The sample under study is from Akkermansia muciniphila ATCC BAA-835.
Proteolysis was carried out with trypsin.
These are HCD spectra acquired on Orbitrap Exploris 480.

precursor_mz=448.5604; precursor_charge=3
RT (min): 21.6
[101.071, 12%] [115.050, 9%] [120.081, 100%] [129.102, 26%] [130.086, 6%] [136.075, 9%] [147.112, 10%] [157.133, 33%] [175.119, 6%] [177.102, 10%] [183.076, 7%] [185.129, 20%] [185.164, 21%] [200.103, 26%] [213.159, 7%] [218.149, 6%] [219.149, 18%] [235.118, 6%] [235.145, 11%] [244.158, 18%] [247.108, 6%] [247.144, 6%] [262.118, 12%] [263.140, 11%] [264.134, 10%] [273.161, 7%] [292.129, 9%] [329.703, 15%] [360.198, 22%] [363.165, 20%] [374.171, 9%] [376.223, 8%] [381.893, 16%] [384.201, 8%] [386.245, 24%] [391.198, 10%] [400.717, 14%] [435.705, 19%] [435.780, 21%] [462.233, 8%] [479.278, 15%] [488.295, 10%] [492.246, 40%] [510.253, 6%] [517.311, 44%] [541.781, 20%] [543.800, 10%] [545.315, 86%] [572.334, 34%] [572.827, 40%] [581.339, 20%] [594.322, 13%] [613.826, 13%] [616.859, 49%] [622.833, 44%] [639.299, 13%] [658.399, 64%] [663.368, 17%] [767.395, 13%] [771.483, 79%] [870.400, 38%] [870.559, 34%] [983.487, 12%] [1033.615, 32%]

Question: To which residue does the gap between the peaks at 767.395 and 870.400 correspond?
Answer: The distance between the peaks is 103.005, which fits the residue mass of cysteine (C), 103.009.

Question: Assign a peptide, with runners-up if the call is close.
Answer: GGFVICKEEYAK
Certainty: almost certain

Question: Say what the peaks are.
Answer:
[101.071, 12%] [?] [115.050, 9%] [b2] [120.081, 100%] [imm F] [129.102, 26%] [y1-H2O] [130.086, 6%] [y1-NH3] [136.075, 9%] [imm Y] [147.112, 10%] [y1] [157.133, 33%] [?] [175.119, 6%] [?] [177.102, 10%] [?] [183.076, 7%] [?] [185.129, 20%] [?] [185.164, 21%] [?] [200.103, 26%] [?] [213.159, 7%] [?] [218.149, 6%] [y2] [219.149, 18%] [?] [235.118, 6%] [?] [235.145, 11%] [?] [244.158, 18%] [?] [247.108, 6%] [?] [247.144, 6%] [?] [262.118, 12%] [b3] [263.140, 11%] [?] [264.134, 10%] [?] [273.161, 7%] [?] [292.129, 9%] [?] [329.703, 15%] [?] [360.198, 22%] [?] [363.165, 20%] [?] [374.171, 9%] [?] [376.223, 8%] [?] [381.893, 16%] [?] [384.201, 8%] [y6^2] [386.245, 24%] [?] [391.198, 10%] [?] [400.717, 14%] [?] [435.705, 19%] [y7^2] [435.780, 21%] [?] [462.233, 8%] [?] [479.278, 15%] [?] [488.295, 10%] [?] [492.246, 40%] [y8^2] [510.253, 6%] [y4] [517.311, 44%] [?] [541.781, 20%] [y9^2] [543.800, 10%] [?] [545.315, 86%] [?] [572.334, 34%] [?] [572.827, 40%] [?] [581.339, 20%] [?] [594.322, 13%] [?] [613.826, 13%] [?] [616.859, 49%] [?] [622.833, 44%] [?] [639.299, 13%] [y5] [658.399, 64%] [?] [663.368, 17%] [?] [767.395, 13%] [y6] [771.483, 79%] [?] [870.400, 38%] [y7] [870.559, 34%] [?] [983.487, 12%] [y8] [1033.615, 32%] [?]
Likely co-fragmented peptide: IAQYVLLGKGGAR (3+), giving 175.119 y1, 185.129 b2, 360.198 y4, 488.295 y5, 545.315 y6, 658.399 y7, 771.483 y8, 1033.615 y10